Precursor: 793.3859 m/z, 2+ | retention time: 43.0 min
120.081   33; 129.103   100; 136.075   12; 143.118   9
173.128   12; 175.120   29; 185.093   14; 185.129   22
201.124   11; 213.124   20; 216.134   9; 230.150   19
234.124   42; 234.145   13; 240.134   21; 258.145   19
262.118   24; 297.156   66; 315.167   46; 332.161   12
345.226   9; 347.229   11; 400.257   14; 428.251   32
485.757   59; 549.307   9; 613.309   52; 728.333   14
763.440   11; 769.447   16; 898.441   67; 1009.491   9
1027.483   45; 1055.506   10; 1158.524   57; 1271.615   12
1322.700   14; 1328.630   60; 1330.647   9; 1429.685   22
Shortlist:
  (+57.02)-VTGLMEGLDYQFR: 0.85
  none of these: 0.15
Calculated monoisotopic mass: 1584.7606 Da
Mass error: -2.1 ppm
Cleavages seen: 9 of 12
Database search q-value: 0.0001
Precursor neutral mass: 1584.757 Da
Peak identities: a1 = 129.103, y7 = 898.441, b3-18 = 297.156, y11 = 1328.630, y9 = 1158.524, y4 = 613.309, b3 = 315.167, y8 = 1027.483, immonium F = 120.081, b4 = 428.251, y1 = 175.120, y12 = 1429.685, b2-18 = 240.134, a2 = 230.150, b2 = 258.145, y5 = 728.333, a4 = 400.257, y10 = 1271.615, immonium Y = 136.075

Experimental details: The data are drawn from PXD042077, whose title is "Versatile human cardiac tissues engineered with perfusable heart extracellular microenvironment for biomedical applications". Sampled organism(s): Sus scrofa domesticus. Experimental condition: material: decellularized heart extracellular matrix hydrogel. Digest: trypsin. MS2 spectra: HCD, acquired on Q Exactive HF.